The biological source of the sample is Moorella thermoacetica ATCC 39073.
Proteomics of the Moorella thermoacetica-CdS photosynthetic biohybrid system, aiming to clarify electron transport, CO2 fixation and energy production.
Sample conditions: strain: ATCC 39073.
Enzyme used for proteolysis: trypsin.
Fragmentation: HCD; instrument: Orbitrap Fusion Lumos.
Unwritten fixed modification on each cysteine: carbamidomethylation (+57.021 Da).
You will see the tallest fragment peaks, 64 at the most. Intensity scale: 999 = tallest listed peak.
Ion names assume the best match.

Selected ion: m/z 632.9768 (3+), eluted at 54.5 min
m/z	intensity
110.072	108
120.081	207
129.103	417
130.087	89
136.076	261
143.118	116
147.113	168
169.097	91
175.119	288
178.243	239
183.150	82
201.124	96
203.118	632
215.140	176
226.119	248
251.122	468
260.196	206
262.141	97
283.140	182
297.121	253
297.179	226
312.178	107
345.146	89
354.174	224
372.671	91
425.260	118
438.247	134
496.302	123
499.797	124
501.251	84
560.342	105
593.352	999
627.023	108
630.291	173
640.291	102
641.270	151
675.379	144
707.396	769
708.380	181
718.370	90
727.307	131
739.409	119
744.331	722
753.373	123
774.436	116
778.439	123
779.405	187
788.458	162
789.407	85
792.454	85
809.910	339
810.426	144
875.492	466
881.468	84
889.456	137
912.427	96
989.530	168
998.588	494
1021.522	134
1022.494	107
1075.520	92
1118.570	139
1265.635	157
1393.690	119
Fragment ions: y5 = 593.352; y6 = 707.396; int. PQQFEN = 744.331; a2 = 251.122; y8 = 875.492; y14^2 = 809.910; y1 = 175.119; y5^2 = 297.179; imm(F) = 120.081; int. NPA = 283.140; int. PQQFE = 630.291; y9 = 989.530; y11 = 1265.635; y10 = 1118.570; y8^2 = 438.247; y4 = 496.302; y7 = 778.439; y12 = 1393.690; y3 = 425.260; imm(H) = 110.072; y2 = 312.178
Interpretation: FMPQQFENPANPAIHR
Reliability: high, 99%
Molecular formula: C85H125N25O23S | Mass error: -0.8 ppm | Termini: one end was not made by the enzyme